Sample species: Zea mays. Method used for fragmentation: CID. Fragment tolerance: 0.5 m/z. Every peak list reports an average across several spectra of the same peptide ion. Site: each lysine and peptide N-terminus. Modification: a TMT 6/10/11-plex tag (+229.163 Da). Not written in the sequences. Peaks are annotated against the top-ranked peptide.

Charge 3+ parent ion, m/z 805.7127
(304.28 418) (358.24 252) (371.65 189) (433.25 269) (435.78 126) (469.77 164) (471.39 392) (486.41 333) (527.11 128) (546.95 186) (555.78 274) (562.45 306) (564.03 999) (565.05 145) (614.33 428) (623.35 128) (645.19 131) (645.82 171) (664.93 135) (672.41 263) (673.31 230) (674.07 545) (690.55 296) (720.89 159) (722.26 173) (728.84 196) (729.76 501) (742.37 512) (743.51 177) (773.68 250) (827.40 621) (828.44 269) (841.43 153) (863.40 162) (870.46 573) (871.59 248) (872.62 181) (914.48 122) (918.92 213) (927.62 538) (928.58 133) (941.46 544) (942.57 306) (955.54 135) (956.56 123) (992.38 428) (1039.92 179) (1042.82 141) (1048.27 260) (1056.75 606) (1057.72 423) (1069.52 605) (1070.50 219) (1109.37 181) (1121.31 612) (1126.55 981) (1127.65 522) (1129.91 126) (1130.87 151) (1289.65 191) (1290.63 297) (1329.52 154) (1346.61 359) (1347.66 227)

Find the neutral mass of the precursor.
The value is 2414.116 Da, the product of (m/z − 1.00728) and 3.

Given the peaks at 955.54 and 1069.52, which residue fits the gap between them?
Observed 113.98, residue mass 114.04, matched to asparagine (N).

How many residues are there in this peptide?
18 residues in total.

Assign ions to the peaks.
y(2) = 304.28, b(1) = 358.24, y(3) = 433.25, b(2) = 486.41, y(4) = 562.45, y(9)^2+ = 564.03, b(3) = 614.33, y(10)^2+ or b(9)^2+ = 645.19, b(10)-18^2+ or y(11)-18^2+ = 664.93, y(5)-18 = 672.41, y(11)^2+ or b(10)^2+ = 674.07, y(5) = 690.55, b(4) = 742.37, b(4) M+1 = 743.51, y(13)^2+ = 773.68, y(6) = 827.40, y(6) M+1 = 828.44, b(13)^2+ = 863.40, b(5) = 870.46, b(5) M+1 = 871.59, b(14)^2+ = 927.62, b(6) = 941.46, b(6) M+1 = 942.57, y(7) = 955.54, b(15)^2+ = 992.38, b(16)^2+ = 1056.75, y(8) = 1069.52, y(8) M+1 = 1070.50, b(17)^2+ = 1121.31, y(9) or b(8) = 1126.55, b(9) or y(10) = 1289.65, y(11) or b(10) = 1346.61

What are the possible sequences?
  QQQQQAQGYGNQHQEEER (prob. 99%)

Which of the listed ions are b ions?
b1, b2, b3, b4, b5, b6, b13, b14, b15, b16 and b17.

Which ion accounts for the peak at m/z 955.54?
The identity of the m/z 955.54 peak is y(7): the last 7 residues (QHQEEER), charge 1+.

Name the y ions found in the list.
y2, y3, y4, y5, y6, y7, y8, y9 and y13.